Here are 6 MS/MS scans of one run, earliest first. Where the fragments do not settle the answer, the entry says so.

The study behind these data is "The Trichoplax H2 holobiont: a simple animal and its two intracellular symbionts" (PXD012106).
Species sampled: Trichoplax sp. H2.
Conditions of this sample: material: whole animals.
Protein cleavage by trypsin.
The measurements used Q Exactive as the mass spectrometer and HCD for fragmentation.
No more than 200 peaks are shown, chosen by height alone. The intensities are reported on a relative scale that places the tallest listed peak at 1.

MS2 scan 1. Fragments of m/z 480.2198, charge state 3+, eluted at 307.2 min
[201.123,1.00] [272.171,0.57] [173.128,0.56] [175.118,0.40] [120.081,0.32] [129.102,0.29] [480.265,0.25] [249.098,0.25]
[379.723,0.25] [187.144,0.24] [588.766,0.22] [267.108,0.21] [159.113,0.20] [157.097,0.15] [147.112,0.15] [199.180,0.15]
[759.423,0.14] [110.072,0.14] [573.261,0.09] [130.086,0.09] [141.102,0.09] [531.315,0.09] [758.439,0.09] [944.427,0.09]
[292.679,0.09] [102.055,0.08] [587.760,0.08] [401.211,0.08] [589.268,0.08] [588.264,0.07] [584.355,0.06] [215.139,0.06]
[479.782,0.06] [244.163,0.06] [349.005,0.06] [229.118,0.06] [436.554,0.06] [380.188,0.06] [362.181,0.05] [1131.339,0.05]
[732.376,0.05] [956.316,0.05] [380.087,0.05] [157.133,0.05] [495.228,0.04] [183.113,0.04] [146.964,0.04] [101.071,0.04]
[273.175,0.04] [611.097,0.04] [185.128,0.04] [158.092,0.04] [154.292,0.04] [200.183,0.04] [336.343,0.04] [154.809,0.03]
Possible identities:
* DIEHIEEGDEPR 0.90
Peak labels: 175.118 [y1+] | 272.171 [y2+] | 401.211 [y3+] | 573.261 [y5+] | 944.427 [y8+] | 229.118 [b2+] | 158.092 [y1-NH3+] | 201.123 [a2+] | 102.055 [immonium E] | 110.072 [immonium H] | 273.175 [y2+ iso1]

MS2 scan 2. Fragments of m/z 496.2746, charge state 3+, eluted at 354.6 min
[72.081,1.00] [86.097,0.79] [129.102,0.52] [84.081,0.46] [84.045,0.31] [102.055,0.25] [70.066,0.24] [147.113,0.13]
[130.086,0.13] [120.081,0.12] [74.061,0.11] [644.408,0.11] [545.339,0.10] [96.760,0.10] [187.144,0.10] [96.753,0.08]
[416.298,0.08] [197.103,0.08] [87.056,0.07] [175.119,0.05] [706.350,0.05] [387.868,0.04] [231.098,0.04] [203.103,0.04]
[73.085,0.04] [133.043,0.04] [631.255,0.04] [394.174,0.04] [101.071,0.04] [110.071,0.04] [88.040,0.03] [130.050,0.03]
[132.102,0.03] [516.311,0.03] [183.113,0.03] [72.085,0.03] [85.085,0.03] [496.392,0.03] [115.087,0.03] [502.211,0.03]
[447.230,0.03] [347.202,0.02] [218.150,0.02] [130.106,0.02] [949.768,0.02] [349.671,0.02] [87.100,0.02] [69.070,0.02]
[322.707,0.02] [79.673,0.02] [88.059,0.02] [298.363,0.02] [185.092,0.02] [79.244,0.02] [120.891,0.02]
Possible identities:
* [+42.0106]-SKEDEIVVELRK 0.75
Peak labels: 147.113 [y1+] | 74.061 [y1++] | 416.298 [y3+] | 545.339 [y4+] | 644.408 [y5+] | 322.707 [y5++] | 130.050 [b1+] | 502.211 [b4+] | 631.255 [b5+] | 129.102 [y1-H2O+] | 130.086 [y1-NH3+] | 185.092 [b3-H2O++] | 102.055 [a1+] | 72.081 [immonium V] | 84.045 [immonium E-H2O] | 84.081 [immonium K-NH3] | 86.097 [immonium L/I] | 88.040 [immonium D] | 73.085 [immonium V iso1] | 85.085 [immonium K-NH3 iso1] | 87.100 [immonium L/I iso1] | 130.106 [y1-H2O+ iso1]

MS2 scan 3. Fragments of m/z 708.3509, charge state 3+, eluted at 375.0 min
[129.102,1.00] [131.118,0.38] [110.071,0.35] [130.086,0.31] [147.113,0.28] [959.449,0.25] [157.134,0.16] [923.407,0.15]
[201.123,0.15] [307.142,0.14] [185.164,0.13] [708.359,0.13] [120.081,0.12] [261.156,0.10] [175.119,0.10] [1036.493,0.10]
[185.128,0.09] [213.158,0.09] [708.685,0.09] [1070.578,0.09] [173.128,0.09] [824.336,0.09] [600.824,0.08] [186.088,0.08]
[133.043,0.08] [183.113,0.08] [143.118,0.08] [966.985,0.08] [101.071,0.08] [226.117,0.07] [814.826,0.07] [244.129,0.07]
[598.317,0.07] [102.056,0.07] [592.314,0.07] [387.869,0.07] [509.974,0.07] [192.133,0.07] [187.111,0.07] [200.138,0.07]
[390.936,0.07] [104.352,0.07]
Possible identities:
* TTIRWEGDKLVAESTEC[+57.0215]K 0.90
Peak labels: 147.113 [y1+] | 307.142 [y2+] | 824.336 [y7+] | 923.407 [y8+] | 1036.493 [y9+] | 959.449 [b8+] | 600.824 [b10++] | 129.102 [y1-H2O+] | 130.086 [y1-NH3+] | 592.314 [b10-NH3++] | 102.056 [immonium E] | 133.043 [immonium C(cam)]

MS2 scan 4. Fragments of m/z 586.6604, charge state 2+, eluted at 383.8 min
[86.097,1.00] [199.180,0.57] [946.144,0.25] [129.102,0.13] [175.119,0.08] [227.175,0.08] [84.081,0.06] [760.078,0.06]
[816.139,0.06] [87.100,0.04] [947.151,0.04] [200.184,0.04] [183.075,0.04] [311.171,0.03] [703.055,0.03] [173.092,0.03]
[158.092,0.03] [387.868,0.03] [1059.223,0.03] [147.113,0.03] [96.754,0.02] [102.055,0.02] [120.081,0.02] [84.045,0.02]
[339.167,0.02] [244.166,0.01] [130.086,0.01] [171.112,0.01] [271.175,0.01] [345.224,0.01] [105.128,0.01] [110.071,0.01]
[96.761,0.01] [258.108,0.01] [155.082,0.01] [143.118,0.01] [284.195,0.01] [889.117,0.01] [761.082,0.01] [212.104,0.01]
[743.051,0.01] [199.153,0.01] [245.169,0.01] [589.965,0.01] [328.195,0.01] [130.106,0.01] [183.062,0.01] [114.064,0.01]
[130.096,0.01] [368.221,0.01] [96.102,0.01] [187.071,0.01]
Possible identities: unknown

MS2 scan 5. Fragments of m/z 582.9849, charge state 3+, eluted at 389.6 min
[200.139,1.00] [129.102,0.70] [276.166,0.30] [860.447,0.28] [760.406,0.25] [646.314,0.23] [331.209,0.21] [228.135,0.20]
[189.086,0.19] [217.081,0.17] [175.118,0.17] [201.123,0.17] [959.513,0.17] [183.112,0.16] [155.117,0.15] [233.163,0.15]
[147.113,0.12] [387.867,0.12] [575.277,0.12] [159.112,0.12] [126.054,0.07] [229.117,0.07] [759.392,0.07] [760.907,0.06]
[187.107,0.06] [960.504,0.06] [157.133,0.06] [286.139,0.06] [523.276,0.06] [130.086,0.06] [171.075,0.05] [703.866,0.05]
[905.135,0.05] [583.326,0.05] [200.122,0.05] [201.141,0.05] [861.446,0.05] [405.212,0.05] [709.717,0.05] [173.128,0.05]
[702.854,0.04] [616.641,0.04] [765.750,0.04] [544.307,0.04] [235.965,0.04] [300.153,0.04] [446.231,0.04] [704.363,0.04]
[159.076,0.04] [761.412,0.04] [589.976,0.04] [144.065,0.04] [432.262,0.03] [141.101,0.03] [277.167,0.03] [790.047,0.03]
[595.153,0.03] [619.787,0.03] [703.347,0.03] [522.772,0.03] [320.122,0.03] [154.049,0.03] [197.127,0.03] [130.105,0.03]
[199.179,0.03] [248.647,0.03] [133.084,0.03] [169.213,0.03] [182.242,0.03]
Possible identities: unknown

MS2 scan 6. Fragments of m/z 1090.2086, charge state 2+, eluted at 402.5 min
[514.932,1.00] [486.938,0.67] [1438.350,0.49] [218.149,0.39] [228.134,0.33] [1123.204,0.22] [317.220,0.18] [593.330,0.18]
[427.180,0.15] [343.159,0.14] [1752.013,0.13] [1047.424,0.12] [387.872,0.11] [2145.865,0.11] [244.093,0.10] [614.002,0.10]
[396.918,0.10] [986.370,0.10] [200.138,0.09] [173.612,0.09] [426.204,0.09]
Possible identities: unassigned